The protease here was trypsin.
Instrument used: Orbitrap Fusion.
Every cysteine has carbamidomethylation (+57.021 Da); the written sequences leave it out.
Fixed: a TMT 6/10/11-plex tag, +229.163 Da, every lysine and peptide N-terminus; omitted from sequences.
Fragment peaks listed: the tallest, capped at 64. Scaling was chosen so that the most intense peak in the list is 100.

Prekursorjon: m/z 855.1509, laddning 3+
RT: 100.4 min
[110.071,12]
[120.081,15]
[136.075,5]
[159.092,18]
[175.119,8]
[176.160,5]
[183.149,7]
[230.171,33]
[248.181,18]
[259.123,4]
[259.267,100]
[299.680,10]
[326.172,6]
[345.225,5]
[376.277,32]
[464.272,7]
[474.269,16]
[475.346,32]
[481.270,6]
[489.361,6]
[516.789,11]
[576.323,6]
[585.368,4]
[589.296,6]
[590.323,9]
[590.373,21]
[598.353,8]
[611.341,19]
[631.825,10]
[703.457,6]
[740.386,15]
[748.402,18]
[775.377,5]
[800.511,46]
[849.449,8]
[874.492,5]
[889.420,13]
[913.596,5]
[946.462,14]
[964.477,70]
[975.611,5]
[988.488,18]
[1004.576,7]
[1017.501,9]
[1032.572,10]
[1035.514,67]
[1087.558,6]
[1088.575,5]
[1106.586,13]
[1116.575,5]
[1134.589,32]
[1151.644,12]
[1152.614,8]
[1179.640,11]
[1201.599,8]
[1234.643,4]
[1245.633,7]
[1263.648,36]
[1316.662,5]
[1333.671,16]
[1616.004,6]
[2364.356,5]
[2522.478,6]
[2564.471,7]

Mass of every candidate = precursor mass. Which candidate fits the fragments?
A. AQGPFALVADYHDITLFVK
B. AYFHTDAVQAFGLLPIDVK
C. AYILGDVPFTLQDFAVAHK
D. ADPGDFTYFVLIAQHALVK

Pick B, AYFHTDAVQAFGLLPIDVK. Matched fragment ions of the b and y series: 2 for A, 15 for B, 2 for C and 2 for D.

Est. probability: 99%
Marked peaks: b6 964.48, b7 1035.51, y5 800.51, tag ion 230.17, b8 1134.59, y1 376.28, y2 475.35, y3 590.37, b3 611.34, b4 748.40, b10 1333.67, immonium F 120.08, b6-H2O 946.46, a8 1106.59, immonium H 110.07, b9^2 631.83, b7-H2O 1017.50, b5 849.45, b2 464.27, PID internal 326.17, y4 703.46, y6 913.60, b10-NH3 1316.66, immonium Y 136.08, b8-H2O 1116.58
Probable second peptide in the scan: RPDYISAFWNVVNWDEVAR [z=3] - y1 175.12, y3 345.23, y4 474.27, y5 589.30, b3 598.35, y6 775.38, y7 889.42, y8 988.49, b7 1032.57, y9 1087.56, b8 1179.64, y10 1201.60